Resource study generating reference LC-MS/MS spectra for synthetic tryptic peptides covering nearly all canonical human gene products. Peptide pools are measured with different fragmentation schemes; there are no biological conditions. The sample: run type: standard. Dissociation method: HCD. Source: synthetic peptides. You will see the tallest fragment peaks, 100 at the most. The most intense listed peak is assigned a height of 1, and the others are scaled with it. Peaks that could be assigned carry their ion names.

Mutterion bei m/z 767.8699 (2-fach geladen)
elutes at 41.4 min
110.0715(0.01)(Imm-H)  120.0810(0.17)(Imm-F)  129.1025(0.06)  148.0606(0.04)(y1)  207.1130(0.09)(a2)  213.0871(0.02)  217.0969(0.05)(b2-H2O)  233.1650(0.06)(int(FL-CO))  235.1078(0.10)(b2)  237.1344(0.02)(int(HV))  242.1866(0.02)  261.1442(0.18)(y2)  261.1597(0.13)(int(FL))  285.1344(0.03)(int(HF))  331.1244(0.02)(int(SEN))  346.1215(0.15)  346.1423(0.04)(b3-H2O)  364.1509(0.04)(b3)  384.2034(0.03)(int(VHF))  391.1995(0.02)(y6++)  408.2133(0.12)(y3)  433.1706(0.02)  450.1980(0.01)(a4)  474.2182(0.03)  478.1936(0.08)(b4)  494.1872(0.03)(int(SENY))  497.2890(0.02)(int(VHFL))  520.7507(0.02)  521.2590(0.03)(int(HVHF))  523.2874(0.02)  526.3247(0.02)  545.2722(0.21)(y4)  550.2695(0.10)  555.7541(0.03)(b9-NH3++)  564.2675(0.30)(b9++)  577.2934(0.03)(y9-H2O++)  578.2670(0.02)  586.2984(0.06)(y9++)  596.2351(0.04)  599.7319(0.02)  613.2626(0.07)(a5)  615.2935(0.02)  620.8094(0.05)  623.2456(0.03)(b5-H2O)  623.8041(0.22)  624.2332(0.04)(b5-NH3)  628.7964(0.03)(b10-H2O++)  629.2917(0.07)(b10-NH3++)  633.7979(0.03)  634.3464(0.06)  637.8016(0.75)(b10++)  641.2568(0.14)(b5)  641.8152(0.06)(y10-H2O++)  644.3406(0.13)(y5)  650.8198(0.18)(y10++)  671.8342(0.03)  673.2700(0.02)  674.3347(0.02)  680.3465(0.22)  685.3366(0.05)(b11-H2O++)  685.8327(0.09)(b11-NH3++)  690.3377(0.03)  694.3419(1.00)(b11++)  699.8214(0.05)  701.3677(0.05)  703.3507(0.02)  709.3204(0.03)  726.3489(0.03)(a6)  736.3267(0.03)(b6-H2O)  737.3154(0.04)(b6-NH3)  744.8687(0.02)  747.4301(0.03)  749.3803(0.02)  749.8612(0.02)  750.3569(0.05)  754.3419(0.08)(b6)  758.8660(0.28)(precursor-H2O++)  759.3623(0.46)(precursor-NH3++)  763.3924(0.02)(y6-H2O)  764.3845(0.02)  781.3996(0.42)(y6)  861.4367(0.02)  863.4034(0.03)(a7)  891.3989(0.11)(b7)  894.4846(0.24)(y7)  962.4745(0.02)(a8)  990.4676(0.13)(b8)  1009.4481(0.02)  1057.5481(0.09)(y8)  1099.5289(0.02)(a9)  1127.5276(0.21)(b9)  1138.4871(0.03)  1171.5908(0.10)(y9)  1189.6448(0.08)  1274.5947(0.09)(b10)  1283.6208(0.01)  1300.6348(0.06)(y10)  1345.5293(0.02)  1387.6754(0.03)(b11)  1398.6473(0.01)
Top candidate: FSENYIHVHFLE
Probability: 99%
Mods: none; Chemical formula: C73H99N17O20; Theoretical neutral mass: 1533.7252 Da; Mass error: +0.0 ppm; Matched intensity: 80%; Bonds covered: 10 of 11; Precursor neutral mass: 1533.725 Da; Order not fixed by the main ion series: F1-S2